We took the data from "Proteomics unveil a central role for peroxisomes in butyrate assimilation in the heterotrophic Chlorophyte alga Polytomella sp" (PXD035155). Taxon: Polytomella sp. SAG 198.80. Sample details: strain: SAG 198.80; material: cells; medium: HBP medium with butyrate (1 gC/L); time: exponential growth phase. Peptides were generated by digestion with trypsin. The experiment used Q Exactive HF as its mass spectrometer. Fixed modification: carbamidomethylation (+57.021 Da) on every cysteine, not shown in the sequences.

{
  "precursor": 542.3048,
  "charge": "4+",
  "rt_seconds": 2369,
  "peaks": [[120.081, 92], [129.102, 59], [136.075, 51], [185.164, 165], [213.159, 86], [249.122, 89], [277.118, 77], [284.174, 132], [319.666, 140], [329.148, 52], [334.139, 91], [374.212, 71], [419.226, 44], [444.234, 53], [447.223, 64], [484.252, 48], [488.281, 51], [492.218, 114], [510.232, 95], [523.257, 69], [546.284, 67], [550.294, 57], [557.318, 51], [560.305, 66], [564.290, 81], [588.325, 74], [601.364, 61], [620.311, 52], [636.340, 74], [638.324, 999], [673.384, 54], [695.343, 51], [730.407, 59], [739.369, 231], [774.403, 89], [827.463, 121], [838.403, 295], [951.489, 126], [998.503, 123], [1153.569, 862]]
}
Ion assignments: immonium F at 120.081, y1-18 at 129.102, a2 at 185.164, b2 at 213.159, FE-28 internal at 249.122, FE internal at 277.118, y2 at 284.174, y6(2+) at 319.666, FEG internal at 334.139, IFEG internal at 447.223, y4 at 484.252, PGAEH internal at 492.218, y5-18 at 523.257, b5 at 546.284, y6-18 at 620.311, y6 at 638.324, y7 at 739.369, y11 at 1153.569
Top hit: VIFEGILLKPSMVTPGAEHK (confidence 90%)
Modifications: none
Elemental formula: C100H164N24O27S
Monoisotopic mass: 2165.1918 Da
Precursor error: -0.8 ppm
Share of listed intensity explained: 66%
Bonds covered: 7 of 19
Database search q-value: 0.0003
Neutral mass: 2165.190 Da
Order not fixed by the main ion series: V1-I2, F3-G5, I6-K9, P10-V13, P15-G16, A17-E18, H19-K20